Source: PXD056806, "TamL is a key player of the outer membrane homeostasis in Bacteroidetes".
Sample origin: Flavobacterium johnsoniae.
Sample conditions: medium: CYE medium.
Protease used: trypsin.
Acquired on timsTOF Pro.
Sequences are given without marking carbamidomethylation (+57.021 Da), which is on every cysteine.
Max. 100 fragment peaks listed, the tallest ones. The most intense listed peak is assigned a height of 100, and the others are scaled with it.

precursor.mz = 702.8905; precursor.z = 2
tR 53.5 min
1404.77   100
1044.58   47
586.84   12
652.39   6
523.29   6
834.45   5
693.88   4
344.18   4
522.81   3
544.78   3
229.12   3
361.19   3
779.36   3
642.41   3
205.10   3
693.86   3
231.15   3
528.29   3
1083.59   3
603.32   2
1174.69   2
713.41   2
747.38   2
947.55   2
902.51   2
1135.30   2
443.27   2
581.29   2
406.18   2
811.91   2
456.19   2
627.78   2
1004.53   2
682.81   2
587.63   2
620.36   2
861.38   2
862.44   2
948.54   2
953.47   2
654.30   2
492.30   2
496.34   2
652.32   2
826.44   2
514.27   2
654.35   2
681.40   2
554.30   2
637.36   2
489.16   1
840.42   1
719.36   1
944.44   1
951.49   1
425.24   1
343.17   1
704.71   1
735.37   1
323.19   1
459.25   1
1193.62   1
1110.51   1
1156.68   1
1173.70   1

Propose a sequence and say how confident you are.
- MTKPLVDQGIFR (0.99)

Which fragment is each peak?
* 492.30 = y4
* 620.36 = y5
* 735.37 = y6
* 834.45 = y7
* 947.55 = y8
* 1044.58 = y9
* 586.84 = y10²⁺
* 637.36 = y11²⁺
* 361.19 = b3
* 1083.59 = b10
* 603.32 = y5-NH3
* 554.30 = b5-NH3
* 652.39 = b6-H2O
* 953.47 = b9-NH3
* 205.10 = a2
* 693.88 = precursor-H2O²⁺
* 1404.77 = precursor
* 425.24 = internal-PLVD

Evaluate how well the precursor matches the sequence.
The calculated m/z equals 702.8870; accordingly, the error equals +4.9 ppm.

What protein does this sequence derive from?
ABC-type nitrate/sulfonate/bicarbonate transport system, substrate-binding protein (SAMN05444388_110151, A0A1M6TME9), residues 164 to 175.